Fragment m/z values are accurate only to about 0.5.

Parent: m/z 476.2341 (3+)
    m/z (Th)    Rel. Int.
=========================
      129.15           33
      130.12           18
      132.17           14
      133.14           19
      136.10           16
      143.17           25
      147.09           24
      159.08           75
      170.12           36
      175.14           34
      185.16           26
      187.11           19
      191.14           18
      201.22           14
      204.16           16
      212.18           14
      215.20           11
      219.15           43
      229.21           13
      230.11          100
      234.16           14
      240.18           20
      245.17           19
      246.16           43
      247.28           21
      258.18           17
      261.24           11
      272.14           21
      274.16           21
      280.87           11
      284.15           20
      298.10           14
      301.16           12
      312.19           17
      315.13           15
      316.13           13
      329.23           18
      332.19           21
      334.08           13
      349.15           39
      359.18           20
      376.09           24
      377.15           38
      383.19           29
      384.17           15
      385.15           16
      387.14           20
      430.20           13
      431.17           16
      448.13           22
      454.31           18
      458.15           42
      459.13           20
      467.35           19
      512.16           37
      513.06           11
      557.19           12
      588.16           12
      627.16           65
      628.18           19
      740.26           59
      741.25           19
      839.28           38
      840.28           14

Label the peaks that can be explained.
175.14 is y_1, 312.19 is y_2, 383.19 is y_3, 512.16 is y_4, 627.16 is y_5, 740.26 is y_6, 839.28 is y_7, 557.19 is y_9++, 315.13 is b_2, 588.16 is b_4, 458.15 is b_7++, 159.08 is immonium W, 513.06 is y_4 13C, 628.18 is y_5 13C, 741.25 is y_6 13C, 840.28 is y_7 13C

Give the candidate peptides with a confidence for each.
WQC[+57.0215]IVLDEAHR
Estimated confidence: 99%

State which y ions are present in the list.
y1, y2, y3, y4, y5, y6, y7 and y9.

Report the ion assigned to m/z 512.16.
That's y_4 at m/z 512.16, in other words the last 4 residues (EAHR), charge 1+.